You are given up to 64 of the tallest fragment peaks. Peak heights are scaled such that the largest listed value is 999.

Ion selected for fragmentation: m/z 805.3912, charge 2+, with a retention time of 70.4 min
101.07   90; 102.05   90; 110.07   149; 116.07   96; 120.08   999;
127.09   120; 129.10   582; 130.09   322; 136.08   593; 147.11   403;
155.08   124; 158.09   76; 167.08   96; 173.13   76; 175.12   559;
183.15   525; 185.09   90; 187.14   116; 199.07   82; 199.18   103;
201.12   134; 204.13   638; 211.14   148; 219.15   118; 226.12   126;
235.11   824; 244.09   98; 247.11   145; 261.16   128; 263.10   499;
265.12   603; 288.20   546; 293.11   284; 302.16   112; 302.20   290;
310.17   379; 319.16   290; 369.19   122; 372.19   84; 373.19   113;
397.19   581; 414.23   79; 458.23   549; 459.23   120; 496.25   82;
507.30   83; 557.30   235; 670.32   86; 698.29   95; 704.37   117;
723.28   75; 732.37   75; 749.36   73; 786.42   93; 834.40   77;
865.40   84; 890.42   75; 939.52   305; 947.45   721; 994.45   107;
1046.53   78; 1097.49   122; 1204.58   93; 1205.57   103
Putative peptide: EYLPIEGDADFVNK, probability 99%
Mods: none
Share of listed intensity explained: 30%
Bond coverage: 7 of 13
Organism: Phaeodactylum tricornutum
Order not fixed by the main ion series: E1-Y2, P4-I5, G7-D10, F11-V12
Peak annotations: a1 at 102.05, Imm-F at 120.08, y1-H2O at 129.10, y1-NH3 at 130.09, Imm-Y at 136.08, y1 at 147.11, int GDA at 244.09, y2 at 261.16, a2 at 265.12, b2 at 293.11, y4 at 507.30, y8 at 865.40, y9 at 994.45, y11 at 1204.58

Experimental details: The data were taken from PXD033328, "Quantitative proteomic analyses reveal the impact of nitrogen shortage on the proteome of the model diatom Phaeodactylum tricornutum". This one is from Phaeodactylum tricornutum. Experimental condition: strain: Pt1 CCMP2561; material: cells; time: 7 days. Proteins were cut into peptides with trypsin. Note that the data were acquired on Q Exactive HF with HCD fragmentation.